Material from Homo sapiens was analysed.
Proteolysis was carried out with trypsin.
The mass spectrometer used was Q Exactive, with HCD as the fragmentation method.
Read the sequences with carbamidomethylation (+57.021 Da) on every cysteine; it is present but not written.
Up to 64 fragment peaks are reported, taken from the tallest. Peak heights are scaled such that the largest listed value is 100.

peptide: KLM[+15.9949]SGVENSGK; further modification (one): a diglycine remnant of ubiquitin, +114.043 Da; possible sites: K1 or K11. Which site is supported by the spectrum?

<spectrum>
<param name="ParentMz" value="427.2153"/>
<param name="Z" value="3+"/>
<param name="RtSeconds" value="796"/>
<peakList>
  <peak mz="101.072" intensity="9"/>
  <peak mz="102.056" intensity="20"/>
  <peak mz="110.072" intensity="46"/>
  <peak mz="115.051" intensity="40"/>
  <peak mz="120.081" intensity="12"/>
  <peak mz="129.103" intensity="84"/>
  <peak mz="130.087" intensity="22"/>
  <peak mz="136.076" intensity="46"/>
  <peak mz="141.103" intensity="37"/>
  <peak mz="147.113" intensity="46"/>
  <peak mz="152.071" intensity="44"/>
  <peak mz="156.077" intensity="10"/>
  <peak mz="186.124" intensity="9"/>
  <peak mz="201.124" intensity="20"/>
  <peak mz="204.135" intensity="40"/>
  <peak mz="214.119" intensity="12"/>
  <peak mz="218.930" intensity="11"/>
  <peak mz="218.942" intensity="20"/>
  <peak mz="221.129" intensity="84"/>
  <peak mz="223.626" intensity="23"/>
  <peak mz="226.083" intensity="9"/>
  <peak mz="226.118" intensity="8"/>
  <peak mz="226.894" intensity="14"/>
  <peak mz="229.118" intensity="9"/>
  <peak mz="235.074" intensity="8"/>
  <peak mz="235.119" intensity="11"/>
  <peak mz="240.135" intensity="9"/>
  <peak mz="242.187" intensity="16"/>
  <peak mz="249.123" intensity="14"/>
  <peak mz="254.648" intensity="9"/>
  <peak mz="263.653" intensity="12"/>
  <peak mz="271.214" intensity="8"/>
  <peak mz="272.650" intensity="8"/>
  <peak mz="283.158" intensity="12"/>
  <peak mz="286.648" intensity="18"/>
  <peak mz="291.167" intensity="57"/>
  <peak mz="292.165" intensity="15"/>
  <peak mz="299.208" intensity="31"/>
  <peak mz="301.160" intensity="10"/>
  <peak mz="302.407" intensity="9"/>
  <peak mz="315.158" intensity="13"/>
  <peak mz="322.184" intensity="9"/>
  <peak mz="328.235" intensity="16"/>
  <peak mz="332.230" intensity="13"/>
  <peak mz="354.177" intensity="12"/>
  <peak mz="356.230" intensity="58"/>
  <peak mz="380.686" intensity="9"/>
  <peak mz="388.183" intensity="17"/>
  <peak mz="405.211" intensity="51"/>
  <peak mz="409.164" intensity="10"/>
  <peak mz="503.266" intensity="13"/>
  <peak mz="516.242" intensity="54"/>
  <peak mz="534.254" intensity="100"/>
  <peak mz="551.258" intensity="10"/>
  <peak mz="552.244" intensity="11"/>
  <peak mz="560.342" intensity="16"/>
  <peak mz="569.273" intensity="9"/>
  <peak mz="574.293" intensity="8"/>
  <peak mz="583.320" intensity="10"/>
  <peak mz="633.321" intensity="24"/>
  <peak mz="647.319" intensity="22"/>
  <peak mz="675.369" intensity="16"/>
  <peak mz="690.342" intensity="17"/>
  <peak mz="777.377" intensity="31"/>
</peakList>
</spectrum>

Result: site K1, K[+114.0429]LM[+15.9949]SGVENSGK. K1 fits y3+ at 291.167, b2+ at 356.230 and y5+ at 534.254; the alternative, K11, fails to.

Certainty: 0.99
Fragment matches:
  102.056 immonium E
  129.103 y1-H2O+
  130.087 y1-NH3+
  147.113 y1+
  186.124 y2-H2O+
  201.124 int VE-CO
  204.135 y2+
  229.118 int VE
  235.074 int M[+15.9949]S
  286.648 b4-H2O++
  291.167 y3+
  315.158 b5-H2O++
  328.235 a2+
  356.230 b2+
  388.183 y4-NH3+
  405.211 y4+
  503.266 b3+
  516.242 y5-H2O+
  534.254 y5+
  583.320 b5-CH4SO+
  633.321 y6+
  647.319 b5+
  690.342 y7+
  777.377 y8+